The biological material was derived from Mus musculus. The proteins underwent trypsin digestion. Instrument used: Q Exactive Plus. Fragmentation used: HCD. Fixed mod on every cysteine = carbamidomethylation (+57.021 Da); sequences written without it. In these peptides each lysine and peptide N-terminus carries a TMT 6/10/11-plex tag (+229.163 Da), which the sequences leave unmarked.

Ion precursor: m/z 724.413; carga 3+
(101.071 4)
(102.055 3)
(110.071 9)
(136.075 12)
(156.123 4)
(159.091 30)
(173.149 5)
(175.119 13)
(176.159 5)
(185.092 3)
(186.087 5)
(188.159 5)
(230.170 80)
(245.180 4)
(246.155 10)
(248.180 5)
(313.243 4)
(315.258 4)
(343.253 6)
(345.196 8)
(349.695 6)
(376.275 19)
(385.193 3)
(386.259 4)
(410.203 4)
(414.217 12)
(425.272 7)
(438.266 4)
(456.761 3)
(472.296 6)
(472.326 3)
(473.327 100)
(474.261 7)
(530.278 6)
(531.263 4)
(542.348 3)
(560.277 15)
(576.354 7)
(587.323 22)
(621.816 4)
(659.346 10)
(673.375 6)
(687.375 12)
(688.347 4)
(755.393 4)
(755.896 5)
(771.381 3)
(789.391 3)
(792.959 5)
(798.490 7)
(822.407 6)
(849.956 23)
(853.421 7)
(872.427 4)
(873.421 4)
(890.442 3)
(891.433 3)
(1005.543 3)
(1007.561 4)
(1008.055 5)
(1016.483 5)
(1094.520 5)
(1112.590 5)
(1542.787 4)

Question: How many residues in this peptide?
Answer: The peptide has 12 residues.

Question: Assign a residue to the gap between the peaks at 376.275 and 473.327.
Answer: Measured gap 97.052 versus residue mass 97.053: a match to proline (P).

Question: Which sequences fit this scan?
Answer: LEDHEYKPLDPK (99%)

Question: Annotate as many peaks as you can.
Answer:
imm(E) 102.055
imm(H) 110.071
imm(Y) 136.075
whole tag 230.170
a1 315.258
b1 343.253
y1 376.275
b2 472.296
y2 473.327
b3 587.323
b7(2+) 687.375
y9(2+) 792.959
y5 798.490
b10(2+) 849.956
b5 853.421
b6 1016.483